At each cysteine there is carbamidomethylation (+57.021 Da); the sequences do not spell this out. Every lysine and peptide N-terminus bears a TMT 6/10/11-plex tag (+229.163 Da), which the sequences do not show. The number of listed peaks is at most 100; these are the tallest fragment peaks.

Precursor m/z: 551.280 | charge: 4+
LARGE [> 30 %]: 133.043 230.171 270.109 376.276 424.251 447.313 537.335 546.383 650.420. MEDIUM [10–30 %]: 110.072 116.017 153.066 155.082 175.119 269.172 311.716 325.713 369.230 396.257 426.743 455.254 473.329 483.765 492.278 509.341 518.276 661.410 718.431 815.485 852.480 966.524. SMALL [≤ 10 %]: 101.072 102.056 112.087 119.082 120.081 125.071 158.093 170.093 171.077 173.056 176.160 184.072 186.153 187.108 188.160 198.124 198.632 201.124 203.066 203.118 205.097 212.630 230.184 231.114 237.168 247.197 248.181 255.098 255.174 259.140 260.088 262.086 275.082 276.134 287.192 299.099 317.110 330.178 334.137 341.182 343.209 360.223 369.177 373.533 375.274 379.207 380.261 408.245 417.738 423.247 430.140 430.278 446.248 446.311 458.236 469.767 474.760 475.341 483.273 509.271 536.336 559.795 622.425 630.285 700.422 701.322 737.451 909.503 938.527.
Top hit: GHIISDGGCTCPGDVAK
Confidence in the match: fairly high
Elemental formula: C86[13C]8H154N24[15N]2O30S2
Theoretical neutral mass: 2201.0975 Da
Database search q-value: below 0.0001
Species: Mus musculus
Measured neutral mass: 2201.091 Da
Order taken from the database: C9-C11
Peak labels: 376.276 (y1); 447.313 (y2); 546.383 (y3); 661.410 (y4); 718.431 (y5); 815.485 (y6); 408.245 (y6^2); 287.192 (b1); 424.251 (b2); 212.630 (b2^2); 537.335 (b3); 269.172 (b3^2); 650.420 (b4); 325.713 (b4^2); 737.451 (b5); 369.230 (b5^2); 852.480 (b6); 426.743 (b6^2); 909.503 (b7); 455.254 (b7^2); 966.524 (b8); 483.765 (b8^2); 700.422 (y5-H2O); 360.223 (b5-H2O^2); 417.738 (b6-H2O^2); 446.248 (b7-H2O^2); 474.760 (b8-H2O^2); 396.257 (a2); 509.341 (a3); 622.425 (a4); 938.527 (a8); 155.082 (internal PG); 173.056 (internal DG); 201.124 (internal IS); 203.066 (internal SD); 260.088 (internal SDG); 262.086 (internal CT); 270.109 (internal PGD); 275.082 (internal GGC); 317.110 (internal SDGG); 369.177 (internal PGDV); 430.140 (internal CPGD); 110.072 (immonium H); 133.043 (immonium C(cam)); 230.171 (whole tag)

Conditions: Organism of origin: Mus musculus. Conditions of this sample: material: skeletal muscle. Protease: trypsin. Recorded on Q Exactive HF.